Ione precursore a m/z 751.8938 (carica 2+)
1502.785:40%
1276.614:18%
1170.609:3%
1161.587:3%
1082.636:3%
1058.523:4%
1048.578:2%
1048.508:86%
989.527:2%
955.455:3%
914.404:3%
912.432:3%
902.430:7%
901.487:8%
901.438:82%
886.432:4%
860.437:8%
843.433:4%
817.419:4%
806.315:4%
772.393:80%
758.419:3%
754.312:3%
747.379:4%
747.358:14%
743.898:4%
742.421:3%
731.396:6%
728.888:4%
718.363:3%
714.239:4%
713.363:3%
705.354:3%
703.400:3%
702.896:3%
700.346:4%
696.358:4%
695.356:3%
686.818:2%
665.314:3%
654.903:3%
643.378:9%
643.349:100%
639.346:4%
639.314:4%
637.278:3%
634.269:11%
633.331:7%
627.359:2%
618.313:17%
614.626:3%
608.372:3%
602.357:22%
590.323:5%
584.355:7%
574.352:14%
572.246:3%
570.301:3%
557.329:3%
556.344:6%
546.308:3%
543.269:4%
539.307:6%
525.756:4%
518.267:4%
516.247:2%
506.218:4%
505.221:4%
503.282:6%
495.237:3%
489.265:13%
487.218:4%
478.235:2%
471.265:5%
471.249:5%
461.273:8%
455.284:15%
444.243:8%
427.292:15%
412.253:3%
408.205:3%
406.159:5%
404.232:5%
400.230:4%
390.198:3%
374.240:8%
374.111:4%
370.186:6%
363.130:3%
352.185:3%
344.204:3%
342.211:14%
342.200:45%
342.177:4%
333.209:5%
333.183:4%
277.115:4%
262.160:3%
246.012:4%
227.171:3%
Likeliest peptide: LLDLFEEPAAASAR
Probability: 0.99
Also possible: none
Modifications: none
Chemical formula: C67H107N17O22
Calculated monoisotopic mass: 1501.7777 Da
Matched intensity: 60%
Bonds covered: 10 of 13
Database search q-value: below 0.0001
Source protein: Zinc-finger pilus regulatory protein ZitP (zitP, A0A0H3CAB7)
Residues: 53-66
Species: Caulobacter vibrioides
Peaks accounted for:
mz,ion
227.171,b2
333.183,y3
342.200,b3
404.232,y4
406.159,internal FEE
427.292,a4
455.284,b4
516.247,y10-NH3(2+)
546.308,y6
584.355,b5-H2O
602.357,b5
643.349,y7
695.356,y13(2+)
703.400,a6
731.396,b6
772.393,y8
860.437,b7
901.438,y9
1048.508,y10
1161.587,y11
1170.609,b11
1276.614,y12
1502.785,prec

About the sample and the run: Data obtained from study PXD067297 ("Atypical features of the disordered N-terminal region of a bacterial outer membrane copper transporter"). The material is from Caulobacter vibrioides NA1000. Conditions of this sample: strain: NA1000; medium: PYE. The sample was digested using trypsin. The instrument used was timsTOF Pro.